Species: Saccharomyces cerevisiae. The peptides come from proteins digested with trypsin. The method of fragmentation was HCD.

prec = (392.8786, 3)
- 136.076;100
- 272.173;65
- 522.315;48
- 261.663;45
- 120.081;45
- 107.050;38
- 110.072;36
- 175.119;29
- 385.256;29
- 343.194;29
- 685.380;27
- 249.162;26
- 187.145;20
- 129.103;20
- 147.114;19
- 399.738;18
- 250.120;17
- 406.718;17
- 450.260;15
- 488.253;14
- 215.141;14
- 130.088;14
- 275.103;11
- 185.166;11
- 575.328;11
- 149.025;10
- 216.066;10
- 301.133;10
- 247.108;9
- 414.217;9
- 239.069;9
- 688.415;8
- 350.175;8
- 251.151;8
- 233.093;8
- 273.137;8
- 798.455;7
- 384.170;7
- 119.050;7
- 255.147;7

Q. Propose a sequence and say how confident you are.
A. NYTLYHIPR
P(correct): 0.99
Also possible: none found

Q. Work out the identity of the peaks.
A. 136.076 imm(Y), 272.173 y2+, 522.315 y4+, 261.663 y4++, 110.072 imm(H), 175.119 y1+, 385.256 y3+, 343.194 y5++, 685.380 y5+, 187.145 int TL-CO, 399.738 y6++, 250.120 a2+, 450.260 y7++, 215.141 int TL, 301.133 int YH, 414.217 int LYH, 251.151 int HI, 273.137 int YH-CO, 255.147 y2-NH3+

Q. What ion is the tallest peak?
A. The m/z 136.076 peak is imm(Y), meaning the immonium ion of tyrosine.

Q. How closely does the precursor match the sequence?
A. The calculated value is m/z 392.8769, and the resulting error is +4.4 ppm.